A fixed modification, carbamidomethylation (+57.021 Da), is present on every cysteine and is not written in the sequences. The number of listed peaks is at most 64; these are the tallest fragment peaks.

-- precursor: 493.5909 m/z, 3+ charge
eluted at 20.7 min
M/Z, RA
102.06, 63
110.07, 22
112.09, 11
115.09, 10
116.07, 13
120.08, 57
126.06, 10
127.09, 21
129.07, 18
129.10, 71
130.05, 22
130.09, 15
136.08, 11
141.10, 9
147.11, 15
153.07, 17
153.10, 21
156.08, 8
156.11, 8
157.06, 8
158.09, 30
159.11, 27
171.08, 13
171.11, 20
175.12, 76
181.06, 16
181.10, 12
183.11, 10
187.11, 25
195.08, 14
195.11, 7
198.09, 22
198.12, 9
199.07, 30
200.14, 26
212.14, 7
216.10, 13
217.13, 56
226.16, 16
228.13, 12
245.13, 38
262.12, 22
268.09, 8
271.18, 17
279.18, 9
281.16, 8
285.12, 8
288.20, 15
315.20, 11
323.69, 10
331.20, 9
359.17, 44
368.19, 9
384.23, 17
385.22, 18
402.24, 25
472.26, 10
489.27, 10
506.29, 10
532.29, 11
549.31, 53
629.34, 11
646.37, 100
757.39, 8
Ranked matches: {"KSVSSQSEPFNLR": "99%"}
Modifications: none; Backbone bonds with an ion: 6 of 12
Ions assigned: y5 646.37, y1 175.12, immonium E 102.06, immonium F 120.08, y4 549.31, PFN internal 359.17, y1-NH3 158.09, y3-NH3 385.22, b4-H2O 384.23, y2-NH3 271.18, y2 288.20, y5-NH3 629.34, y4-NH3 532.29, immonium R-NH3 112.09, b3 315.20, PFNL internal 472.26, y5^2 323.69, b5 489.27, b2-H2O 198.12, y6-H2O 757.39

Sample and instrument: The protein sample was treated with trypsin for digestion. Fragmentation mode: HCD.